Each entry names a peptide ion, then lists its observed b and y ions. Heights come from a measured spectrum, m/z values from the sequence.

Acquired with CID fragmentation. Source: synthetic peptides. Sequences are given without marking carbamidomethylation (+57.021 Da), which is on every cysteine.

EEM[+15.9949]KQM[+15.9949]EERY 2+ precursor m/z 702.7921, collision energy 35
  259.092=20 b2
  338.182=39 y2
  372.155=8 y5^2+
  405.162=7 b6^2+
  406.128=11 b3
  467.225=134 y3
  500.232=11 y7^2+
  573.750=139 y8^2+
  596.267=39 y4
  612.255=168 b9^2+
  662.281=999 b5
  743.303=76 y5
  809.317=8 b6
  871.361=59 y6
  938.359=63 b7
  999.456=48 y7
  1067.402=17 b8

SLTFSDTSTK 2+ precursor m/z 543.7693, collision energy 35
  201.123=193 b2
  248.160=10 y2
  302.171=123 b3
  335.193=27 y3
  393.187=1 y7^2+
  436.240=39 y4
  443.711=298 y8^2+
  449.239=31 b4
  500.253=18 y9^2+
  536.271=73 b5
  551.267=69 y5
  638.299=233 y6
  651.298=18 b6
  752.346=20 b7
  785.368=330 y7
  839.378=11 b8
  886.415=999 y8
  940.426=9 b9
  999.499=1 y9

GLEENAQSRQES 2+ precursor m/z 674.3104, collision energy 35
  235.092=21 y2
  300.155=17 b3
  363.151=44 y3
  403.194=1 y7^2+
  429.198=39 b4
  493.239=17 b9^2+
  519.252=145 y4
  543.241=31 b5
  557.268=123 b10^2+
  589.258=147 y10^2+
  606.284=246 y5
  614.278=141 b6
  621.789=999 b11^2+
  645.800=6 y11^2+
  734.343=136 y6
  742.337=79 b7
  805.380=89 y7
  829.369=44 b8
  919.423=98 y8
  985.470=163 b9
  1048.465=60 y9
  1113.528=117 b10
  1177.508=13 y10
  1242.571=1 b11

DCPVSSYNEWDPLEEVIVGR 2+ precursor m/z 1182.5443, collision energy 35
  331.209=18 y3
  373.118=2 b3
  444.293=123 y4
  472.186=64 b4
  543.361=54 y5
  559.218=29 b5
  646.250=12 b6
  672.404=96 y6
  721.370=1 y12^2+
  778.391=13 y13^2+
  801.446=90 y7
  809.313=38 b7
  859.923=6 y14^2+
  903.439=3 y15^2+
  914.531=17 y8
  923.356=33 b8
  946.955=29 y16^2+
  996.489=6 y17^2+
  1011.583=788 y9
  1045.016=999 y18^2+
  1052.399=149 b9
  1125.031=26 y19^2+
  1126.610=586 y10
  1238.478=159 b10
  1312.690=368 y11
  1353.505=208 b11
  1441.732=142 y12
  1450.558=8 b12
  1555.775=233 y13
  1563.642=32 b13
  1692.685=31 b14
  1718.838=106 y14
  1805.870=112 y15
  1821.727=19 b15
  1892.902=147 y16
  1920.796=52 b16
  1991.971=5 y17

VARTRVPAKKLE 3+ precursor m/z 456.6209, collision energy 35
  148.060=156 y1
  164.111=1 b3^2+
  171.113=12 b2
  195.123=8 y3^2+
  259.171=3 y4^2+
  261.145=160 y2
  292.685=235 b5^2+
  327.214=34 b3
  342.219=45 b6^2+
  343.216=35 y6^2+
  389.239=58 y3
  392.750=64 y7^2+
  426.264=61 b8^2+
  428.262=9 b4
  470.801=8 y8^2+
  490.312=362 b9^2+
  517.334=31 y4
  521.324=30 y9^2+
  554.359=999 b10^2+
  584.363=15 b5
  588.372=41 y5
  610.901=564 b11^2+
  634.893=5 y11^2+
  683.431=9 b6
  685.424=66 y6
  780.484=2 b7
  784.493=14 y7
  851.521=2 b8
  979.616=1 b9
  1041.641=1 y9
  1107.711=1 b10

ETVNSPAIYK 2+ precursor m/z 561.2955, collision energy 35
  231.098=51 b2
  296.179=2 y5^2+
  310.176=999 y2
  330.166=24 b3
  339.695=1 y6^2+
  396.716=33 y7^2+
  423.260=123 y3
  444.209=37 b4
  446.250=209 y8^2+
  494.297=33 y4
  496.774=40 y9^2+
  531.241=40 b5
  591.350=974 y5
  678.382=763 y6
  699.331=7 b7
  792.425=666 y7
  812.415=86 b8
  891.493=266 y8
  975.478=34 b9
  992.541=5 y9

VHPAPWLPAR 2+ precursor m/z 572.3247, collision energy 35
  175.119=6 y1
  237.135=371 b2
  246.156=7 y2
  321.690=1 y5^2+
  334.187=3 b3
  343.209=8 y3
  370.216=23 y6^2+
  401.224=5 b7^2+
  405.224=45 b4
  449.750=4 b8^2+
  454.261=32 y8^2+
  456.293=2 y4
  485.269=3 b9^2+
  502.277=2 b5
  522.791=36 y9^2+
  642.372=3 y5
  688.357=7 b6
  739.425=89 y6
  801.441=13 b7
  810.462=16 y7
  898.493=4 b8
  907.515=999 y8
  969.531=1 b9

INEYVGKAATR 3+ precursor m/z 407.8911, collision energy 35
  174.106=1 y3^2+
  175.119=3 y1
  209.624=4 y4^2+
  228.134=68 b2
  273.672=4 y5^2+
  276.167=12 y2
  302.182=62 y6^2+
  347.204=21 y3
  351.716=82 y7^2+
  357.177=18 b3
  418.241=41 y4
  433.248=78 y8^2+
  438.235=3 b8^2+
  473.753=1 b9^2+
  497.769=675 y9^2+
  520.240=3 b4
  524.277=2 b10^2+
  546.336=187 y5
  554.791=999 y10^2+
  603.357=13 y6
  619.309=6 b5
  676.330=2 b6
  702.426=4 y7
  804.425=2 b7
  865.489=1 y8
  875.462=1 b8

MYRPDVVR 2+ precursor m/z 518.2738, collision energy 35
  175.119=308 y1
  274.187=34 y2
  293.171=8 y5^2+
  295.111=65 b2
  332.150=37 b5^2+
  371.222=197 y6^2+
  373.256=830 y3
  381.684=35 b6^2+
  431.218=61 b7^2+
  451.212=280 b3
  548.265=92 b4
  585.336=632 y5
  663.292=999 b5
  741.437=53 y6
  762.360=239 b6
  861.429=508 b7
  904.500=5 y7

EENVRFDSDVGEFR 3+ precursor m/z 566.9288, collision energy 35
  175.119=20 y1
  226.119=3 y3^2+
  254.629=9 y4^2+
  259.092=10 b2
  304.164=76 y5^2+
  314.656=5 b5^2+
  322.187=90 y2
  361.677=24 y6^2+
  373.135=8 b3
  388.190=4 b6^2+
  405.193=34 y7^2+
  445.704=29 b7^2+
  451.230=88 y3
  462.707=15 y8^2+
  472.204=28 b4
  489.220=28 b8^2+
  508.251=999 y4
  546.733=65 b9^2+
  596.267=149 b10^2+
  607.320=186 y5
  614.291=450 y10^2+
  624.778=18 b11^2+
  628.305=13 b5
  663.826=44 y11^2+
  689.299=29 b12^2+
  720.847=109 y12^2+
  722.347=80 y6
  762.834=10 b13^2+
  775.373=12 b6
  785.368=58 y13^2+
  809.379=80 y7
  890.400=9 b7
  924.406=19 y8
  977.432=5 b8
  1071.474=6 y9
  1092.459=13 b9
  1191.528=1 b10
  1248.549=1 b11

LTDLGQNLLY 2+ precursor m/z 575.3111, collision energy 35
  182.081=337 y1
  215.139=5 b2
  295.165=106 y2
  330.166=36 b3
  408.249=59 y3
  443.250=73 b4
  500.271=43 b5
  522.292=300 y4
  628.330=395 b6
  650.351=32 y5
  707.372=117 y6
  742.373=71 b7
  820.456=28 y7
  855.457=340 b8
  935.483=16 y8
  968.541=999 b9
  1036.531=4 y9

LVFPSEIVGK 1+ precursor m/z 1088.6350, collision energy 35
  303.203=3 y3
  360.228=12 b3
  416.287=102 y4
  457.281=8 b4
  544.313=13 b5
  545.329=45 y5
  632.361=31 y6
  673.356=309 b6
  729.414=999 y7
  786.440=456 b7
  876.483=885 y8
  885.508=337 b8
  942.529=116 b9
  975.551=30 y9

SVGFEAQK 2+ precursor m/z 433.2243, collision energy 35
  147.113=13 y1
  187.108=352 b2
  238.129=1 y4^2+
  244.129=20 b3
  275.171=4 y2
  311.663=1 y5^2+
  340.174=13 y6^2+
  346.208=19 y3
  389.708=17 y7^2+
  391.198=20 b4
  475.251=44 y4
  520.240=8 b5
  591.277=4 b6
  622.320=37 y5
  679.341=999 y6
  719.336=28 b7
  778.409=1 y7

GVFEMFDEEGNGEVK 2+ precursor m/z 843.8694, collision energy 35
  246.181=54 y2
  304.166=44 b3
  375.224=66 y3
  431.201=29 y8^2+
  432.245=234 y4
  433.208=186 b4
  546.288=325 y5
  562.249=49 y10^2+
  564.249=321 b5
  603.310=743 y6
  627.769=59 y11^2+
  692.290=118 y12^2+
  711.317=492 b6
  732.352=440 y7
  765.824=771 y13^2+
  826.344=844 b7
  861.395=381 y8
  955.387=255 b8
  976.422=939 y9
  1084.429=480 b9
  1123.490=999 y10
  1141.451=129 b10
  1254.531=401 y11
  1255.494=480 b11
  1312.515=78 b12
  1383.573=139 y12
  1441.558=207 b13
  1530.642=19 y13
  1540.626=292 b14